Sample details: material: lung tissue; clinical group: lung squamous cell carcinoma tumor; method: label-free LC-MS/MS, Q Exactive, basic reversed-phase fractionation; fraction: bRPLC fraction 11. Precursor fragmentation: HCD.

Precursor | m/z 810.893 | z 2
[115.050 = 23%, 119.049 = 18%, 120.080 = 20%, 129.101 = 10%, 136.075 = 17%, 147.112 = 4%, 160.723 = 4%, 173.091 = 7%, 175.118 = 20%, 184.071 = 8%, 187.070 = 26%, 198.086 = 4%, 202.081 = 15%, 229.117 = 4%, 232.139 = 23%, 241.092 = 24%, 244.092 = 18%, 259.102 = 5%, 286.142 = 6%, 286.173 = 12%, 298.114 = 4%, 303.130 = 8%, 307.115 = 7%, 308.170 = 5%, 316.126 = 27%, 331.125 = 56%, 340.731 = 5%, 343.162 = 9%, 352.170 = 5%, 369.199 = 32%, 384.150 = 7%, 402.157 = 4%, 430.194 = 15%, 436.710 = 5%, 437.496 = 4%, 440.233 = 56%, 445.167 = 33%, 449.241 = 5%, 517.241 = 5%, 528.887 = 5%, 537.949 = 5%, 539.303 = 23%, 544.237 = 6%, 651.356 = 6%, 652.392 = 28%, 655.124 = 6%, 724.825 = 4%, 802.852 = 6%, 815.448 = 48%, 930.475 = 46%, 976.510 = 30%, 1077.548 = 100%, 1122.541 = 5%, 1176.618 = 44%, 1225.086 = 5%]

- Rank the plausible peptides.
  {"[Carbamyl]-ASGGEVFDYLVAHGR": "99%"}

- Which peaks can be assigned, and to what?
  b1 = 115.050 | Imm-F = 120.080 | Imm-Y = 136.075 | y1 = 175.118 | b2-H2O = 184.071 | internal GE = 187.070 | b2 = 202.081 | internal EV = 229.117 | y2 = 232.139 | b3-H2O = 241.092 | internal GGE = 244.092 | b3 = 259.102 | b4-H2O = 298.114 | internal VAH = 308.170 | b4 = 316.126 | internal SGGE = 331.125 | internal GGEV = 343.162 | y3-NH3 = 352.170 | y3 = 369.199 | y4 = 440.233 | b5 = 445.167 | y5 = 539.303 | b6 = 544.237 | y6 = 652.392 | y7 = 815.448 | y8 = 930.475 | y9 = 1077.548 | y10 = 1176.618

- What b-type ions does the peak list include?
  b1, b2, b3, b4, b5 and b6.

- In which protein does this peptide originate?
  Serine/threonine-protein kinase MARK1 (MARK1, Q9P0L2), residues 139 to 153; the same sequence is also encoded elsewhere (other genes: 2).

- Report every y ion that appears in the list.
  y1, y2, y3, y4, y5, y6, y7, y8, y9 and y10.

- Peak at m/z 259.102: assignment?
  m/z 259.102 is due to b3, that is, the first 3 residues (ASG), charge 1+.